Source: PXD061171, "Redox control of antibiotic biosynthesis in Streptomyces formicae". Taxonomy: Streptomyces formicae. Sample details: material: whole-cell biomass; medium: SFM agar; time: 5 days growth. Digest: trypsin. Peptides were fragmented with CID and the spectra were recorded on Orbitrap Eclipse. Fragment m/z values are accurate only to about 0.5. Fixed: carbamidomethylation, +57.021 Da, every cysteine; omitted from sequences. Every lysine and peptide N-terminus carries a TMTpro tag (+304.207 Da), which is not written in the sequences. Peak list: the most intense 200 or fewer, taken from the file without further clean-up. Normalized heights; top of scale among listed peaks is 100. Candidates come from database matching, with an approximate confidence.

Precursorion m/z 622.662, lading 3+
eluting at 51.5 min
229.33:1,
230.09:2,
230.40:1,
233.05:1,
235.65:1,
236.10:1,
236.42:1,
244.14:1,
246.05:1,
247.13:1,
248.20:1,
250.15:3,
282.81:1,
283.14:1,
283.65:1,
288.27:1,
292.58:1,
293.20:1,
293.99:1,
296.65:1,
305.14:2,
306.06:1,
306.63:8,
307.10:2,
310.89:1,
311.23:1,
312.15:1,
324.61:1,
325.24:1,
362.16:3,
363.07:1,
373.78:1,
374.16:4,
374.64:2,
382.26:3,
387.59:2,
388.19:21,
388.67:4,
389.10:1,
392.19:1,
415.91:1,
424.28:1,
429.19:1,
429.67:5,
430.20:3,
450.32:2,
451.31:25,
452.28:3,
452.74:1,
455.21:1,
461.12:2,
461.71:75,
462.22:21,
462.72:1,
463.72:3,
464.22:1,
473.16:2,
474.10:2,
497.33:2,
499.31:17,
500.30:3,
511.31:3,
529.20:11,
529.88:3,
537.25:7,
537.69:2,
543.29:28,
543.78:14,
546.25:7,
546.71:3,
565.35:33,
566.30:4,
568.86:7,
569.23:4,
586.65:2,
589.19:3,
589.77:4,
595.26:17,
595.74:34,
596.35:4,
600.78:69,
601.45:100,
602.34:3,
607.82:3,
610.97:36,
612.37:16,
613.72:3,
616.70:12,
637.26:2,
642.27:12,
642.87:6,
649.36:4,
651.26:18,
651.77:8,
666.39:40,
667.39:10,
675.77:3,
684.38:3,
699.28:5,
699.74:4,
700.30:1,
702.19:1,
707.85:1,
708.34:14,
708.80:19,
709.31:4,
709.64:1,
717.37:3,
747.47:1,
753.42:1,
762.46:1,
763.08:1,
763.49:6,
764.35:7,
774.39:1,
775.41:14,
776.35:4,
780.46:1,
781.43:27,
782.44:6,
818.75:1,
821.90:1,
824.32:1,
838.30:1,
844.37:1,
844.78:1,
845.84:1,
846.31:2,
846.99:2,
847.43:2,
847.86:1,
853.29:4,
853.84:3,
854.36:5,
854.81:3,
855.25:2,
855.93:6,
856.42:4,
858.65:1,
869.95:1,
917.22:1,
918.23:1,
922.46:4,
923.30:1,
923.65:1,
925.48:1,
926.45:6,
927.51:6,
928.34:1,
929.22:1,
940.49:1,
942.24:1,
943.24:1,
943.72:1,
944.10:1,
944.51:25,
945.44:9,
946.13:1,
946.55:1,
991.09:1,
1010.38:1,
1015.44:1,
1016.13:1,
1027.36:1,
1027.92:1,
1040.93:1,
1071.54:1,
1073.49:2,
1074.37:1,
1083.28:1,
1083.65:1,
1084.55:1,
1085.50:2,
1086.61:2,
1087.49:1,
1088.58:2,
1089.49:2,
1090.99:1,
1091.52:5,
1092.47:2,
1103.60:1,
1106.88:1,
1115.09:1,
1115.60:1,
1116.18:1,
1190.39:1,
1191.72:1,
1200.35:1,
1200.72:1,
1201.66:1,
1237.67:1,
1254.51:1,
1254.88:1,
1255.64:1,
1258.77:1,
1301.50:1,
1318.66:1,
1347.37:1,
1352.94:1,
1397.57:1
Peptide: GHLYM[Oxidation]YDTNK - secure
Elemental formula: C71[13C]14H130N16[15N]4O24S | Calculated monoisotopic mass: 1864.9639 Da | Bond coverage: 9 of 9 | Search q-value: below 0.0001 | Protein match: Uncharacterized protein (KY5_6404c, A0A291QIL1) | Organism: Streptomyces formicae | Precursor neutral mass: 1864.964 Da
Matched peaks: 461.71 [b5^2+], 600.78 [b7^2+], 666.39 [y3], 565.35 [y2], 543.29 [b6^2+], 781.43 [y4], 944.51 [y5], 451.31 [y1], 388.19 [b4^2+], 708.80 [b9^2+], 651.26 [b8^2+], 499.31 [b2], 612.37 [b3], 775.41 [b4], 642.27 [b8-H2O^2+], 616.70 [precursor-H2O^3+], 667.39 [y3 M+1], 945.44 [y5 M+1], 306.63 [b3^2+], 546.25 [y6^2+], 927.51 [y5-NH3], 782.44 [y4 M+1], 926.45 [y5-H2O], 763.49 [y4-H2O], 1091.52 [y6], 566.30 [y2 M+1], 922.46 [b5], 776.35 [b4 M+1], 649.36 [y3-NH3], 684.38 [y8^2+], 250.15 [b2^2+], 500.30 [b2 M+1], 362.16 [b1], 452.28 [y1 M+1], 1092.47 [y6 M+1], 928.34 [y5-NH3 M+1], 923.30 [b5 M+1], 363.07 [b1 M+1]